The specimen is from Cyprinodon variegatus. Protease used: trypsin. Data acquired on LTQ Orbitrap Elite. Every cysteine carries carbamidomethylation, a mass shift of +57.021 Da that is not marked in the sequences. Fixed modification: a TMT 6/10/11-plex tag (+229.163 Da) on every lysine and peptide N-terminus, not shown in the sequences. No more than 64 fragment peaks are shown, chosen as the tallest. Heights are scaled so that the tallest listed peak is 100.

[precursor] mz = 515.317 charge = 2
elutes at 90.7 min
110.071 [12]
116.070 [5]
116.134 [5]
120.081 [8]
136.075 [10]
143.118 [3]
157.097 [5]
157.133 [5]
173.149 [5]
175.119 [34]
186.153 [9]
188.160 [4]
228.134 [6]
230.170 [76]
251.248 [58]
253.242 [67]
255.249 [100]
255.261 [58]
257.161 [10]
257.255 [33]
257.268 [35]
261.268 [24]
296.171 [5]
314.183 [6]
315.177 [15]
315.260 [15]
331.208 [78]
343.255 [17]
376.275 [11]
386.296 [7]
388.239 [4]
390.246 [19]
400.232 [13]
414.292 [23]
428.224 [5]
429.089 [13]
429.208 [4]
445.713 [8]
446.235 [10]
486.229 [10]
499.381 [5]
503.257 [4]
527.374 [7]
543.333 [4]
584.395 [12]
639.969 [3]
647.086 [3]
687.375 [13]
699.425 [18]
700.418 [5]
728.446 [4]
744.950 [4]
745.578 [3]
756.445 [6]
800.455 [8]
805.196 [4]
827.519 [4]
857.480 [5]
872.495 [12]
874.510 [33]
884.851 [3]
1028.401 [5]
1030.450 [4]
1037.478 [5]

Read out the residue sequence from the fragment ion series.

The precursor at m/z 515.317 with charge 2+ has a neutral mass of 1028.619 Da.

Start at 19.018 (water plus a proton) and follow the y series from the C-terminus:
y1 175.119: +156.101 = R
y(n) 331.208: +156.089 = a gap that may be R, or G + V (this step gives no order)
y(n) 446.235: +115.027 = maybe D
y(n) 503.257: +57.022 = G
y(n) 687.375: +184.118 = a gap that may be A + L/I (this step gives no order)
The gap from the last y ion to the whole peptide (MH+) is 342.25, which corresponds to L/I with the terminal +229.16

b ions, from the N-terminus, starting at a proton (1.007):
b1 343.255: +342.248 = L/I with the terminal +229.16
b2 414.292: +71.037 = A
b3 527.374: +113.082 = L/I
b4 584.395: +57.021 = G
b5 699.425: +115.030 = maybe D
b6 756.445: +57.020 = G
Subtract the last b ion from the whole peptide (MH+, less water): 255.17 = a gap that may be R + V (this step gives no order)

b 756.445 plus y 175.119 differs from the neutral mass plus two protons by 99.07 = V

Sequence with mass gaps: LALG[115.030 Da]GVR. Leu and Ile weigh the same, so both are written L.

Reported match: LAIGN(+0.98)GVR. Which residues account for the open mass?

Gap 115.030 -> N(+0.98) (115.027)
Total: 1028.618 Da calculated, 1028.619 Da from the precursor.

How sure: 0.99
Assigned peaks: 175.119 y1, 230.170 tag ion, 257.161 y2-NH3, 314.183 y3-NH3, 315.260 a1, 331.208 y3, 343.255 b1, 386.296 a2, 414.292 b2, 428.224 y4-H2O, 429.208 y4-NH3, 446.235 y4, 486.229 y5-NH3, 499.381 a3, 503.257 y5, 527.374 b3, 584.395 b4, 687.375 y7, 699.425 b5, 728.446 a6, 756.445 b6